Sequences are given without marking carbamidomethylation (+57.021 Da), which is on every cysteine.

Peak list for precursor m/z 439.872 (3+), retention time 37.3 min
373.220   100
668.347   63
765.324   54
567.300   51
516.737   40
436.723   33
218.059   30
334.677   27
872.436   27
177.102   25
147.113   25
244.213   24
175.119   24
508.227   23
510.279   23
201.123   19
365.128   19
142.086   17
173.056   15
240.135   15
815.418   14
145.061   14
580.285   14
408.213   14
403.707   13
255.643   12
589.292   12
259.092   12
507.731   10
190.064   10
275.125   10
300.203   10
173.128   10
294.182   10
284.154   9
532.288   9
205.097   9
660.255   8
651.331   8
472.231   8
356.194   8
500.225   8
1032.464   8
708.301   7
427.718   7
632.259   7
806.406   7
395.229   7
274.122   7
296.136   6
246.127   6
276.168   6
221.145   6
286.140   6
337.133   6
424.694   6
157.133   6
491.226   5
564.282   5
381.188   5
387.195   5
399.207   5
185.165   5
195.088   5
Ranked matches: {"GDICGFTGHPTR": 0.99}
Molecular formula: C55H84N18O18S; Calculated mass: 1316.5932 Da; Explained intensity: 64%; Bond coverage: 10 of 11; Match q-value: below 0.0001; Taxon: Entamoeba histolytica
Annotation: 373.220 y3, 668.347 y6, 567.300 y5, 516.737 y9++, 436.723 y8++, 218.059 int(CG), 334.677 y6++, 872.436 y8, 177.102 int(GF-CO), 175.119 y1, 508.227 y9-NH3++, 510.279 y4, 365.128 int(CGF), 173.056 b2, 815.418 y7, 145.061 a2, 408.213 y7++, 255.643 y4++, 507.731 y9-H2O++, 190.064 int(CG-CO), 284.154 y5++, 205.097 int(GF), 356.194 y3-NH3, 1032.464 y9, 427.718 y8-H2O++, 274.122 int(IC), 296.136 int(TGH), 246.127 int(IC-CO), 276.168 y2, 286.140 b3, 399.207 y7-H2O++, 195.088 int(GH)

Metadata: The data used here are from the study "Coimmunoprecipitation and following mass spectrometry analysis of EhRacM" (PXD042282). The sample was obtained from Entamoeba histolytica HM-1:IMSS. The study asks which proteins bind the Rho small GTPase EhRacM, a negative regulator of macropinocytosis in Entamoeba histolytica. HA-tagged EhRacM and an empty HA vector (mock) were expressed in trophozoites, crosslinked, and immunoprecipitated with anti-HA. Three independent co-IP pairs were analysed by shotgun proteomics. The protein sample was treated with trypsin for digestion. Mass spectrometer used: Orbitrap Fusion Lumos.